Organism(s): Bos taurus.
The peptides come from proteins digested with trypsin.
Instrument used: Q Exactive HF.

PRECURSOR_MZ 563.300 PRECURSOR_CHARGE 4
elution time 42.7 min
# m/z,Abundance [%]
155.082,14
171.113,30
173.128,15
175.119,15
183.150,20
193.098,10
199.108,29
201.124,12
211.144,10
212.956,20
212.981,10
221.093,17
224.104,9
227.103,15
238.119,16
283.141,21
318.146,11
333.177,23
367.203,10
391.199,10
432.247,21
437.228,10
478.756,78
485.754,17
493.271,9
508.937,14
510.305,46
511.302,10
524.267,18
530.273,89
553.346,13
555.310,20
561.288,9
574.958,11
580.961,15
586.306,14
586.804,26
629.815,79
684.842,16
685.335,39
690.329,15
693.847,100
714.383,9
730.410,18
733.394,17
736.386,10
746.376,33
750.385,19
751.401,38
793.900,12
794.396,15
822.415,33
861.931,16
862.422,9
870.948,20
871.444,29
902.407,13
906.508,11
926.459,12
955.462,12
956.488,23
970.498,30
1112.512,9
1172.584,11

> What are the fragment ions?
693.847 -> y_12(2+) | 629.815 -> y_11(2+) | 510.305 -> b_5 | 685.335 -> y_12-17(2+) | 751.401 -> b_8 | 822.415 -> y_15(2+) | 871.444 -> y_16(2+) iso1 | 333.177 -> y_3 | 432.247 -> y_4 | 283.141 -> b_3-17 | 870.948 -> y_16(2+) | 183.150 -> internal PL-28 | 750.385 -> y_13(2+) | 733.394 -> b_8-18 | 684.842 -> y_12-18(2+) | 861.931 -> y_16-18(2+) | 580.961 -> y_16(3+) | 794.396 -> y_14(2+) iso1 | 173.128 -> internal SL-28 | 690.329 -> y_6 | 586.306 -> y_10(2+) | 155.082 -> internal PG | 902.407 -> y_8 | 201.124 -> internal SL | 793.900 -> y_14(2+) | 211.144 -> internal PL | 391.199 -> y_10(3+) | 367.203 -> b_8-18(2+) | 862.422 -> y_16-17(2+) | 561.288 -> y_5 | 493.271 -> b_5-17

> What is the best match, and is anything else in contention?
NGKPLPGSLQSLRPDEEVGEK (0.99)

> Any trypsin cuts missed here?
Missed cleavages: none.

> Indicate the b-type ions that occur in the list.
b5 and b8.

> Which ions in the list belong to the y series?
y3, y4, y5, y6, y8, y10, y11, y12, y13, y14, y15 and y16.